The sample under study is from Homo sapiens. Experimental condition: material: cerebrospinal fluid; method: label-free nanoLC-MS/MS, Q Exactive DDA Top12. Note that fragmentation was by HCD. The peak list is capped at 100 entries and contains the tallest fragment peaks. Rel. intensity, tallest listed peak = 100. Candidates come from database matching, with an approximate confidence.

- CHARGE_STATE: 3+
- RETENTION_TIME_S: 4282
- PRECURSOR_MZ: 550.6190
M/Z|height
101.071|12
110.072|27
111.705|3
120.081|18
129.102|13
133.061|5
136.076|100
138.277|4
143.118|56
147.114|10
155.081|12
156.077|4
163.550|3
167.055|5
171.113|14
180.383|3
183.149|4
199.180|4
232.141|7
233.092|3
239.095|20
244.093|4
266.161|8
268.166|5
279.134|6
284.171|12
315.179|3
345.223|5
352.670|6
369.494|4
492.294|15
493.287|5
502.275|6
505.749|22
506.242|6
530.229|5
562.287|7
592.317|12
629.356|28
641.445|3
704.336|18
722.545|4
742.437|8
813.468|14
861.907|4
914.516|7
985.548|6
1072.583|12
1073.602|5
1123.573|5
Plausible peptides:
* AVYDQSATALHFLGR isolated at M+1 (prob. 90%)
Modified residues: none
Chemical formula: C74H113N21O22
Calculated monoisotopic mass: 1647.8369 Da
Share of listed intensity explained: 61%
Bonds covered: 10 of 14
Protein match: Angiotensinogen (AGT, P01019)
Position in protein: 454-468
Species: Homo sapiens
Stretches of unproven order: A1-V2, Y3-Q5, G14-R15
Annotation:
| m/z | ion |
|---|---|
| 232.141 | y2 |
| 345.223 | y3 |
| 492.294 | y4 |
| 629.356 | y5 |
| 315.179 | y5 2+ |
| 742.437 | y6 |
| 813.468 | y7 |
| 914.516 | y8 |
| 985.548 | y9 |
| 493.287 | y9 2+ |
| 1072.583 | y10 |
| 171.113 | b2 |
| 592.317 | y11-NH3 2+ |
| 143.118 | a2 |
| 244.093 | int. DQ |
| 101.071 | imm Q |
| 110.072 | imm H |
| 120.081 | imm F |
| 136.076 | imm Y |